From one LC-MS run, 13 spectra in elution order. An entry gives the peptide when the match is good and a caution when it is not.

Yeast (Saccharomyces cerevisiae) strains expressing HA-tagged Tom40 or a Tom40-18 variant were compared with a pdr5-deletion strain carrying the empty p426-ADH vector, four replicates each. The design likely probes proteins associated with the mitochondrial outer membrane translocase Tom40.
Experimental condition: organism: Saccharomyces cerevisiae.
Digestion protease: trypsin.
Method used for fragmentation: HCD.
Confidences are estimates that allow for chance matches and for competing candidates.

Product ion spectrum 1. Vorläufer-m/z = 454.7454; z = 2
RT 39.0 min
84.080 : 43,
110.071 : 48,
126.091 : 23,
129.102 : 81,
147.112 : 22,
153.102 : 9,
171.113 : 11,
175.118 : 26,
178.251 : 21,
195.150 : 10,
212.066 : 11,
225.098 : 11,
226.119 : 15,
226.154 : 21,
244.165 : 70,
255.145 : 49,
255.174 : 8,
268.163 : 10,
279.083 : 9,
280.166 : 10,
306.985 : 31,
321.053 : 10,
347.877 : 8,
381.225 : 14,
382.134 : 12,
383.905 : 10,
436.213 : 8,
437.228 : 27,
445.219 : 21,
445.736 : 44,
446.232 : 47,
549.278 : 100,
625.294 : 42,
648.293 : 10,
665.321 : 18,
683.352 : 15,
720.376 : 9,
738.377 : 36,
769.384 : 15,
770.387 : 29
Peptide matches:
- [Acetyl]-KLEDHPK [probable, 85%]
Peak labels: 147.11 (y1), 244.17 (y2), 381.23 (y3), 625.29 (y5), 738.38 (y6), 171.11 (b1), 665.32 (b5), 129.10 (y1-18), 226.15 (y2-18), 648.29 (b5-17), 445.74 (precursor-18^2), 446.23 (precursor-17^2), 382.13 (internal EDH), 84.08 (imm. K-17), 110.07 (imm. H)

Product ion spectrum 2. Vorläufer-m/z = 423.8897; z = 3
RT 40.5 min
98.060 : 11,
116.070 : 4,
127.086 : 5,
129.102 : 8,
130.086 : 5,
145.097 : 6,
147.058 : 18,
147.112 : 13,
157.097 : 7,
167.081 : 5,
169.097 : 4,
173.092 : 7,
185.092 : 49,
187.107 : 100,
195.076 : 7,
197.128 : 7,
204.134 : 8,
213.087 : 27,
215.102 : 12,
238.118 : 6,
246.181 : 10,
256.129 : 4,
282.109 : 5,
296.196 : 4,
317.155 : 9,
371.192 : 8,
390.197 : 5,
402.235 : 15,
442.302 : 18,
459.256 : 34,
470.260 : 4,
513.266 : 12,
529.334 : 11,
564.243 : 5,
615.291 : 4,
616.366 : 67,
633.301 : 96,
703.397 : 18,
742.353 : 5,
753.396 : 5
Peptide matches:
- ATATTAAATHTPR [outside chance, 35%]
Peak labels: 753.40 (y7), 173.09 (b2), 145.10 (a2)

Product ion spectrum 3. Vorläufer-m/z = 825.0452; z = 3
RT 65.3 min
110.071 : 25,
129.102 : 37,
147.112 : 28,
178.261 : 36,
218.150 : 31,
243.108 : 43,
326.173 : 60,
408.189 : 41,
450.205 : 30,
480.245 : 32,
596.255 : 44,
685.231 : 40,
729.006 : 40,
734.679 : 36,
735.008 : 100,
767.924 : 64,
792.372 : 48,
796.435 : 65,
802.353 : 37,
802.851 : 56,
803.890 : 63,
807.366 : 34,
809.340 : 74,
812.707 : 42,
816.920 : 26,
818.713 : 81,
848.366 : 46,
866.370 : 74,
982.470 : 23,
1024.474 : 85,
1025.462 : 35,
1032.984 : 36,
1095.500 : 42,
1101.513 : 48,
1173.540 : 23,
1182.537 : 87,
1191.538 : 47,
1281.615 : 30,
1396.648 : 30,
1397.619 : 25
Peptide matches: not identified

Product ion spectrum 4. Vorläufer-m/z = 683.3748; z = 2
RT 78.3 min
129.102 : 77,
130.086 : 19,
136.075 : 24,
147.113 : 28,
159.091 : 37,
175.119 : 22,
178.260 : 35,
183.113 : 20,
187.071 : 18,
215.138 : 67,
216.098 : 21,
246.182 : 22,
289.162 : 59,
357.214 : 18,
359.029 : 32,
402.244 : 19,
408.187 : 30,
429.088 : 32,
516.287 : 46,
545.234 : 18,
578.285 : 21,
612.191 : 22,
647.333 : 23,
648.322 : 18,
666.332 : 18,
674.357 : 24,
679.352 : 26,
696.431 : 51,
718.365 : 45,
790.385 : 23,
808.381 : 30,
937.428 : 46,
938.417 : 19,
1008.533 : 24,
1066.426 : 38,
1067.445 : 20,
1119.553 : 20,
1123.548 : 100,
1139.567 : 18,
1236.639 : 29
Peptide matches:
- KIDSQEFLSAVK isolated at M+1 [favoured, 80%]
Peak labels: 147.11 (y1), 246.18 (y2), 1008.53 (y9), 1123.55 (y10), 1236.64 (y11), 357.21 (b3), 1119.55 (b10), 129.10 (y1-18), 130.09 (y1-17), 674.36 (precursor-17^2)

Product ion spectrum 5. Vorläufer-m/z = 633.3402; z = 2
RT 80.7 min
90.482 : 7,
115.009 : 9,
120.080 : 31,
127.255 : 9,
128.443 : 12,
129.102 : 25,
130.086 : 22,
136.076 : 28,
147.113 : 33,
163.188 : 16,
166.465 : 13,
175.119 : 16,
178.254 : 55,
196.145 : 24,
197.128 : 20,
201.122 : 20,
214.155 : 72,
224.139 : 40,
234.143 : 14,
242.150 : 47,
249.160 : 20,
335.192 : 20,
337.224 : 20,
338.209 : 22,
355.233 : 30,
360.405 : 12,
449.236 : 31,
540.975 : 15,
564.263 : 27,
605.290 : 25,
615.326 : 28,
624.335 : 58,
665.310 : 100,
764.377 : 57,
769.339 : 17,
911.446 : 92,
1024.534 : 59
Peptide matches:
- QLIFVTN[Deamidated]NSTK [probable, 90%]
- QLIFVTNN[Deamidated]STK [outside chance, 10%]
The site of the modification is ambiguous.
Peak labels for the first candidate: 147.11 (y1), 335.19 (y3), 449.24 (y4), 564.26 (y5), 665.31 (y6), 764.38 (y7), 911.45 (y8), 1024.53 (y9), 242.15 (b2), 355.23 (b3), 129.10 (y1-18), 130.09 (y1-17), 224.14 (b2-18), 337.22 (b3-18), 338.21 (b3-17), 214.16 (a2), 624.34 (precursor-18^2), 201.12 (internal VT), 120.08 (imm. F)

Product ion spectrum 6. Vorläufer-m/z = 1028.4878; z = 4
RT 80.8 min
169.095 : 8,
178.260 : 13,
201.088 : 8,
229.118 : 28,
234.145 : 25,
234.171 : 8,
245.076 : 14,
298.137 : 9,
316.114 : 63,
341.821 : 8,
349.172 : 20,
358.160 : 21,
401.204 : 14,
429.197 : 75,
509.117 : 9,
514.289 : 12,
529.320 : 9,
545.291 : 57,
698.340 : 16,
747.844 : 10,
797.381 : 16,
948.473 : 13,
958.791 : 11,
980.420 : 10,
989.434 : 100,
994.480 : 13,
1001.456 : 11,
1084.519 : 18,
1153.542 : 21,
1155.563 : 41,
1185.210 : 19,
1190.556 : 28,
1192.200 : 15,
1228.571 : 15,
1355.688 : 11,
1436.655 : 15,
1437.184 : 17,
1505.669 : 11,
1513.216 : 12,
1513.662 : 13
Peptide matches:
- IDEALPAESELAPSRN[Deamidated]GSVSEANSDTNSIASTVHDPVDSK [uncertain, 60%]
- IDEALPAESELAPSRNGSVSEANSDTN[Deamidated]SIASTVHDPVDSK [outside chance, 15%]
- IDEALPAESELAPSRNGSVSEAN[Deamidated]SDTNSIASTVHDPVDSK [outside chance, 10%]
Peak labels for the first candidate: 234.15 (y2), 349.17 (y3), 545.29 (y5), 797.38 (y7), 1084.52 (y10), 1155.56 (y11), 1355.69 (y13), 1436.66 (y28^2), 1190.56 (y35^3), 229.12 (b2), 358.16 (b3), 429.20 (b4), 401.20 (a4), 169.10 (internal PA), 201.09 (internal EA), 245.08 (internal DE), 298.14 (internal PAE), 316.11 (internal DEA)

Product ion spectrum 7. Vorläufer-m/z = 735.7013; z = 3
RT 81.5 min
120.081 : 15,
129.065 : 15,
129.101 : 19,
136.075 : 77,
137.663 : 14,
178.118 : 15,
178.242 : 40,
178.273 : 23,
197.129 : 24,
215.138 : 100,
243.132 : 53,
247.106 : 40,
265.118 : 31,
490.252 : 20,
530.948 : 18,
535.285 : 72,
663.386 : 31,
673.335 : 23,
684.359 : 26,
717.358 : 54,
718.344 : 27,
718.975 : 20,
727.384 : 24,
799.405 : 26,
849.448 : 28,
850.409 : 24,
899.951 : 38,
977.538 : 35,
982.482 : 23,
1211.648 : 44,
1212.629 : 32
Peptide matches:
- EIYTTNDGVSFSQVKPSFGK isolated at M+1 [probable, 90%]
Peak labels: 535.29 (y5), 663.39 (y6), 977.54 (y9), 1211.65 (y11), 684.36 (y13^2), 899.95 (y17^2), 243.13 (b2), 129.10 (y1-18), 215.14 (a2), 247.11 (internal YT-18), 265.12 (internal YT), 120.08 (imm. F), 136.08 (imm. Y)

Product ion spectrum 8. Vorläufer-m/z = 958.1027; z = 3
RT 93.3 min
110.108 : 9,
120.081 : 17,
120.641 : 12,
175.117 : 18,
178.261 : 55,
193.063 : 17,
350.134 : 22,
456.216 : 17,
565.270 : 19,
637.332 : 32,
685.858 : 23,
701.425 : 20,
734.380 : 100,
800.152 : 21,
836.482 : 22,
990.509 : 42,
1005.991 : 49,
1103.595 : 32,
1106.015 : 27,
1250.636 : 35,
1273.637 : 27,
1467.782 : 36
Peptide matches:
- INNETC[+71.0371]DPGEENSFFIC[+71.0371]DLGEVKR isolated at M+1 [probable, 90%]
Peak labels: 175.12 (y1), 701.43 (y6), 990.51 (y8), 1103.60 (y9), 1250.64 (y10), 1005.99 (y17^2), 734.38 (y12-17^2), 120.08 (imm. F)

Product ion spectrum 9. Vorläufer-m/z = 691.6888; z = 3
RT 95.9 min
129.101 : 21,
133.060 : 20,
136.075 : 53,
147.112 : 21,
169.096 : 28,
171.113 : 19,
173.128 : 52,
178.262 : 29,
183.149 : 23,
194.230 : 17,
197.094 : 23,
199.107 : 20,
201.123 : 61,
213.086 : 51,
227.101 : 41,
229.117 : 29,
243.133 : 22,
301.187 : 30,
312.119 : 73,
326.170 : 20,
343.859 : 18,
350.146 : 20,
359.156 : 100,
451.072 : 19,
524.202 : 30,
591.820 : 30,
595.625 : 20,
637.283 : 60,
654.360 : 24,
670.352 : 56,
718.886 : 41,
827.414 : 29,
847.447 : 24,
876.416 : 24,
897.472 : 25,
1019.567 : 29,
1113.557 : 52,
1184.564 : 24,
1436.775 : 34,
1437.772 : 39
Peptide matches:
- [Acetyl]-GPDPDIPLITDNLSGIEHK [uncertain, 40%]
Peak labels: 147.11 (y1), 670.35 (y6), 897.47 (y8), 1113.56 (y10), 1436.78 (y13), 718.89 (y13^2), 197.09 (b2), 312.12 (b3), 524.20 (b5), 637.28 (b6), 129.10 (y1-18), 169.10 (a2), 326.17 (internal PDI), 1437.77 (y13 iso1)

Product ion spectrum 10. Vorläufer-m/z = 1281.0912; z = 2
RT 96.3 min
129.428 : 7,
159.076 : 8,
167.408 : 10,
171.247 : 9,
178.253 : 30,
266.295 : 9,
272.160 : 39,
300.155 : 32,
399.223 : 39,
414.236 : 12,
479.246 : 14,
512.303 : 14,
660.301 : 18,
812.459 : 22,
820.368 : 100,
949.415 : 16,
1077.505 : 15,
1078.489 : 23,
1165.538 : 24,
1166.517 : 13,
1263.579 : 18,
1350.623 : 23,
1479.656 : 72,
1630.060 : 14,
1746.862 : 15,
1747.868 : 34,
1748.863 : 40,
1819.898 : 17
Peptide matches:
- STVSNEFGFIPGNYVEPEN[Deamidated]GSTSK [uncertain, 55%]
Peak labels: 479.25 (y5), 820.37 (y8), 949.42 (y9), 1479.66 (y14), 1350.62 (b13), 660.30 (internal PGNYVE)

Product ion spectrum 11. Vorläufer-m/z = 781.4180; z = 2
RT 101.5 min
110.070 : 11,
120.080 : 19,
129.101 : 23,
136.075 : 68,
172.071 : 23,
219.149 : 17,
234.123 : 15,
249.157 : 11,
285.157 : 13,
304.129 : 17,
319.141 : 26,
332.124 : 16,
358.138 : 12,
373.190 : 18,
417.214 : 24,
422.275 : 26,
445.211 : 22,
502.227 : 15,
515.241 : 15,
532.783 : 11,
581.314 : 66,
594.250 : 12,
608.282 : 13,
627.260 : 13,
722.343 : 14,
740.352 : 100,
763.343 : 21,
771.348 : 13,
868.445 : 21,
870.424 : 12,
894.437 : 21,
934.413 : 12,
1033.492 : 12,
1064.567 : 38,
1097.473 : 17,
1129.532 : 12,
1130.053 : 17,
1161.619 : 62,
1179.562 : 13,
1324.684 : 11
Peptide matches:
- ILAFLDDLQEQQK isolated at M+1 [uncertain, 60%]
Peak labels: 129.10 (y1-18), 515.24 (y4-17), 870.42 (y7-18), 120.08 (imm. F)

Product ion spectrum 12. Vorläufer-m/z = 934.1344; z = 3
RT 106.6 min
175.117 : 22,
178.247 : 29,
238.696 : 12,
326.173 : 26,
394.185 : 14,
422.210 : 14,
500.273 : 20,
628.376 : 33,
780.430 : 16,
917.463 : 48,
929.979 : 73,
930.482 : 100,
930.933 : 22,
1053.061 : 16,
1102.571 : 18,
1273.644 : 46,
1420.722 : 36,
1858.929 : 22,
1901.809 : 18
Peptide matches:
- ASAGYM[Oxidation]VFVPDILFGDAISSDKPIDR [probable, 90%]
Peak labels: 175.12 (y1), 500.27 (y4), 628.38 (y5), 917.46 (y8), 1273.64 (y12), 1420.72 (y13), 1858.93 (y17), 929.98 (y17^2), 1053.06 (y19^2), 1102.57 (y20^2), 930.48 (y17^2 iso1)

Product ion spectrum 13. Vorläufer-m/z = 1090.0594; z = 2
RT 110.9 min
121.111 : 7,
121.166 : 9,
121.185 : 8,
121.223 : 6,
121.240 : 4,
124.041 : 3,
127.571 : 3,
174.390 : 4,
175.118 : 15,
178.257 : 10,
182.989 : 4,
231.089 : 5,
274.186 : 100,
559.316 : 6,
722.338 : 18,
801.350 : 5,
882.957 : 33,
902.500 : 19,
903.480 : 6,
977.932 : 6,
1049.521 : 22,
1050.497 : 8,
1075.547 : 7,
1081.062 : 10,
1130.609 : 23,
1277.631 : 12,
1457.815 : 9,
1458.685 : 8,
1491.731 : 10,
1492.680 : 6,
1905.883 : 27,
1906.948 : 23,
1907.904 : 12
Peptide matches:
- SVIDGLDVLDLDETILGDVR with a sodium ion in place of a proton (+21.982 Da); the site is not settled [uncertain, 40%]
Peak labels: 175.12 (y1), 274.19 (y2), 559.32 (y5), 902.50 (y8), 1130.61 (y10), 722.34 (b7), 1049.52 (b10), 1277.63 (b12), 1081.06 (precursor-18^2)